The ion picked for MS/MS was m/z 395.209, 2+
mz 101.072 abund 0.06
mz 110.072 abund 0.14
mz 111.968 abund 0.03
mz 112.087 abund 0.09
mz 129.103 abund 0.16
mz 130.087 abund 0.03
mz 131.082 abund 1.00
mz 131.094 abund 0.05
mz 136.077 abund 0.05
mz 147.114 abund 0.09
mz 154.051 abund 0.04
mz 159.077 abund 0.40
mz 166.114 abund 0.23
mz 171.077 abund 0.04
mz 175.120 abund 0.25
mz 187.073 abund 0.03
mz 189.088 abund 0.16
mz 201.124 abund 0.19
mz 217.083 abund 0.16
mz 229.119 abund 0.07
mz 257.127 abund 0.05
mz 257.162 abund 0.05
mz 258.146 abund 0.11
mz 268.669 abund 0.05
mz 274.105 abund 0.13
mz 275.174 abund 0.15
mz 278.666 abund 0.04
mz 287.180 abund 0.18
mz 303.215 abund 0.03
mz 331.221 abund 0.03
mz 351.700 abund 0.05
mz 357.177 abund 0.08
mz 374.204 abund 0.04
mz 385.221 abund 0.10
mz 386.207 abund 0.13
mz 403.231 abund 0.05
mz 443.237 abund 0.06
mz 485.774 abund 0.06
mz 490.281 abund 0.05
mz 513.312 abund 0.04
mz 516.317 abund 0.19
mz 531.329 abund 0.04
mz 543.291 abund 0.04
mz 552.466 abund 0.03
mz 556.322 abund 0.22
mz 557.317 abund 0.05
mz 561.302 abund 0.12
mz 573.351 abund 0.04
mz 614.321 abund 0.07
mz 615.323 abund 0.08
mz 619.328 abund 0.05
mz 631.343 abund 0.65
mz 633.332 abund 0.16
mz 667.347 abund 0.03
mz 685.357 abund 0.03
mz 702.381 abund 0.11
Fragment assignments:
y1+	147.114
y2+	275.174
y3+	403.231
y4+	516.317
y5+	631.343
y6+	702.381
b2+	159.077
b3+	274.105
y1-H2O+	129.103
y1-NH3+	130.087
y2-H2O+	257.162
y2-NH3+	258.146
y3-H2O+	385.221
y5-NH3+	614.321
y6-NH3+	685.357
a2+	131.082
precursor-H2O++	386.207
int. AD	187.073
int. DL-CO	201.124
int. DL	229.119
int. QQ	257.127
int. DLQ	357.177
Imm-Q	101.072
Match: SADLQQK, probability 0.99
Mods: none
Chemical formula: C32H56N10O13
Bonds covered: 6 of 6
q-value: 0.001
Protein: Transposase (putative) YhgA-like domain-containing protein (SAMN02745219_02413, A0A1M6ITM2)
Observed mass: 788.403 Da
Order taken from the database: none

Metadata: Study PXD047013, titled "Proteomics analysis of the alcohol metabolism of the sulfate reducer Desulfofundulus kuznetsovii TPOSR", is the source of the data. Sampled organism(s): Desulfofundulus sp. TPOSR. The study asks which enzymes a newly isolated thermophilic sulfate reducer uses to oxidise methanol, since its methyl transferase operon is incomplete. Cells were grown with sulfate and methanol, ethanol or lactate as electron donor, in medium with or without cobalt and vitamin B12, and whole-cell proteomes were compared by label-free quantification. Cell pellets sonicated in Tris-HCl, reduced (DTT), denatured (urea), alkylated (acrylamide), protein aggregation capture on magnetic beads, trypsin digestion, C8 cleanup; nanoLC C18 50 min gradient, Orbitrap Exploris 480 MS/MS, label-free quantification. Sample details: strain: TPOSR (DSM 110707); genome: GCF_011393055.1; material: cells; treatment: lactate (20 mM) as electron donor; time: mid-exponential phase. Protein digestion was performed with trypsin. Spectra were recorded on Orbitrap Exploris 480 using HCD fragmentation.